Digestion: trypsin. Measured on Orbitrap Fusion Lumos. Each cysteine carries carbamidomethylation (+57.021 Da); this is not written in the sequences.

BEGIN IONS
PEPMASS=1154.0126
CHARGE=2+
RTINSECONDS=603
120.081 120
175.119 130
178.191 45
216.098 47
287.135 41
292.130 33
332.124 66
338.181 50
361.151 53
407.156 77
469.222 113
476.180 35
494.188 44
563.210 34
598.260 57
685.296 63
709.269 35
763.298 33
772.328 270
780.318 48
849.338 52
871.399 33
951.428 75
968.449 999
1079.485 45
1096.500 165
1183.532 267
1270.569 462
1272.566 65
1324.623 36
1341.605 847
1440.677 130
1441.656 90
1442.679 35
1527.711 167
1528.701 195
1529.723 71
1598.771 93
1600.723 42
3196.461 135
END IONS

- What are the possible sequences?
  DSFGSSQASVASSQPVSSEMYR
Certainty: 99%
Close rivals: -

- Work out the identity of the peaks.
  968.45: y8, 1341.61: y12, 1270.57: y11, 772.33: y6, 1183.53: y10, 1527.71: y14, 1096.50: y9, 175.12: y1, 1440.68: y13, 120.08: immonium F, 469.22: y3, 407.16: b4, 951.43: y8-NH3, 332.12: b3-H2O, 685.30: y5, 598.26: y4, 849.34: b9-H2O, 338.18: y2, 780.32: b8, 216.10: internal SQ, 1079.49: y9-NH3, 494.19: b5, 287.14: internal SQA, 476.18: b5-H2O, 709.27: b7, 563.21: b6-H2O, 871.40: y7, 763.30: b8-NH3, 292.13: internal SFG